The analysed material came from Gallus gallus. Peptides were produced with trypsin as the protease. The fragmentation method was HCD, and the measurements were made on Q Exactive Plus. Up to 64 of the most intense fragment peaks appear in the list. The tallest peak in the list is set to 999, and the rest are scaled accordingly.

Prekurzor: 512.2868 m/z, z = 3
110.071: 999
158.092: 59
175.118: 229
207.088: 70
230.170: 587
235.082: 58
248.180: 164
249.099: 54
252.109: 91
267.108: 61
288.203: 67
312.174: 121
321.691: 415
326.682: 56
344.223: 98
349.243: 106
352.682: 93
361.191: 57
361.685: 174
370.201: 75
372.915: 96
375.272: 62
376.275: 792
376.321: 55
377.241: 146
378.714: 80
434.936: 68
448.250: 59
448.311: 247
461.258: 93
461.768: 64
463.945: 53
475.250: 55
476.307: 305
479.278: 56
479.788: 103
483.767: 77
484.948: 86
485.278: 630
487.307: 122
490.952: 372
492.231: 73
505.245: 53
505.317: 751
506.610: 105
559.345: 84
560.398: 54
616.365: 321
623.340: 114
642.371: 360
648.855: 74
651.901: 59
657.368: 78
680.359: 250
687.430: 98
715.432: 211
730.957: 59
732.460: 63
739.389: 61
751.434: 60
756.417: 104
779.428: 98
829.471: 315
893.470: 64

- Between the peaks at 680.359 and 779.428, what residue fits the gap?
  Difference 99.069, in line with valine (V) (residue mass 99.068).

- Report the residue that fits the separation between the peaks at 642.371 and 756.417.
  Observed difference: 114.046. Matching residue: asparagine (N). Residue mass: 114.043.

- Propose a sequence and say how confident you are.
  [TMT6plex]-FVM[Oxidation]GVNHEK[TMT6plex]
Certainty: 0.99

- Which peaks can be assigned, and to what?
  376.275 -> y1, 505.317 -> y2, 642.371 -> y3, 321.691 -> y3^2, 756.417 -> y4, 378.714 -> y4^2, 377.241 -> b1, 476.307 -> b2, 623.340 -> b3, 680.359 -> b4, 779.428 -> b5, 893.470 -> b6, 487.307 -> y2-H2O, 739.389 -> y4-NH3, 370.201 -> y4-NH3^2, 448.250 -> y6-NH3^2, 559.345 -> b3-CH4SO, 616.365 -> b4-CH4SO, 715.432 -> b5-CH4SO, 829.471 -> b6-CH4SO, 349.243 -> a1, 448.311 -> a2, 751.434 -> a5, 490.952 -> precursor-CH4SO^3, 506.610 -> precursor-NH3^3, 249.099 -> internal HE-H2O, 252.109 -> internal NH, 267.108 -> internal HE, 110.071 -> immonium H, 230.170 -> whole tag

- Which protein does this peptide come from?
  Glyceraldehyde-3-phosphate dehydrogenase (GAPDH, P00356), residues 129 to 137.

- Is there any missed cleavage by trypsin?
  None were missed.

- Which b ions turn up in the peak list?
  b1, b2, b3, b4, b5 and b6.

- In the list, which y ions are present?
  y1, y2, y3 and y4.